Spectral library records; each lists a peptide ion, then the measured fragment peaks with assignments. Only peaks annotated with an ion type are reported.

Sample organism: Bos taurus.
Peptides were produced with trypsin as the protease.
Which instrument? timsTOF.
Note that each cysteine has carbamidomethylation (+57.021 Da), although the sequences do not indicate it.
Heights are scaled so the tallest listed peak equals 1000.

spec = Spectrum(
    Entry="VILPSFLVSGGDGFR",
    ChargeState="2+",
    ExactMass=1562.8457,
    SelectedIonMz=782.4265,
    data=[(213.161, 49, "b2"), (326.244, 65, "b3"), (454.241, 21, "y9++"), (494.237, 33, "y4"), (544.309, 86, "internal PSFLV"), (551.258, 23, "y5"), (608.285, 67, "y6"), (610.805, 35, "y12-H2O++"), (631.347, 21, "internal PSFLVS"), (639.384, 52, "b6-H2O"), (657.392, 84, "b6"), (667.344, 35, "y13-H2O++"), (695.308, 281, "y7"), (770.480, 34, "b7"), (794.372, 232, "y8"), (907.458, 148, "y9"), (1054.531, 80, "y10"), (1141.567, 141, "y11"), (1238.610, 1000, "y12"), (1351.696, 278, "y13")]
)
Probability correct: 99%

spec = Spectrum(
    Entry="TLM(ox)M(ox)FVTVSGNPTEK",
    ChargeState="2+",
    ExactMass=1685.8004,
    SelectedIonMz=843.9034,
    data=[(328.144, 28, "internal PTE"), (362.174, 73, "b3"), (442.145, 101, "internal M(ox)M(ox)F"), (474.252, 415, "y4"), (495.226, 34, "internal M(ox)FVT"), (509.206, 101, "b4"), (541.214, 161, "internal M(ox)M(ox)FV"), (592.272, 89, "b5-CH4SO"), (628.281, 170, "y6-NH3"), (645.313, 287, "y6"), (656.270, 111, "b5"), (691.344, 72, "b6-CH4SO"), (714.342, 60, "y7-H2O"), (728.320, 60, "y13-NH3++"), (732.345, 432, "y7"), (755.335, 274, "b6"), (784.373, 43, "y14-H2O++"), (811.902, 98, "precursor-CH4SO++"), (828.392, 28, "a7"), (831.418, 275, "y8"), (838.375, 147, "b7-H2O"), (856.387, 124, "b7"), (932.459, 650, "y9"), (937.451, 73, "b8-H2O"), (955.458, 136, "b8"), (1024.473, 63, "b9-H2O"), (1031.529, 411, "y10"), (1042.481, 38, "b9"), (1178.594, 140, "y11"), (1213.545, 41, "b11"), (1325.637, 42, "y12"), (1472.661, 702, "y13"), (1686.795, 1000, "precursor")]
)
Probability correct: 99%

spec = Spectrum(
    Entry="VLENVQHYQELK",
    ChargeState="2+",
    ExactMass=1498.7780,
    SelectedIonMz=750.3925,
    data=[(342.194, 70, "b3"), (371.188, 32, "internal QEL"), (409.214, 60, "y6++"), (522.777, 87, "y8++"), (555.310, 99, "b5"), (579.795, 301, "y9++"), (620.793, 50, "b10++"), (635.311, 283, "y10-H2O++"), (644.320, 76, "y10++"), (666.350, 32, "b6-NH3"), (680.349, 400, "y5"), (741.392, 28, "precursor-H2O++"), (741.884, 97, "precursor-NH3++"), (803.412, 37, "b7-NH3"), (817.413, 237, "y6"), (927.453, 44, "y7-H2O"), (928.430, 68, "y7-NH3"), (945.477, 127, "y7"), (955.493, 124, "a8"), (983.499, 70, "b8"), (1044.546, 29, "y8"), (1141.564, 94, "y9-NH3"), (1158.580, 56, "y9"), (1240.584, 55, "b10"), (1287.620, 104, "y10"), (1383.675, 47, "y11-NH3"), (1400.713, 296, "y11"), (1499.778, 1000, "precursor")]
)
Probability correct: 99%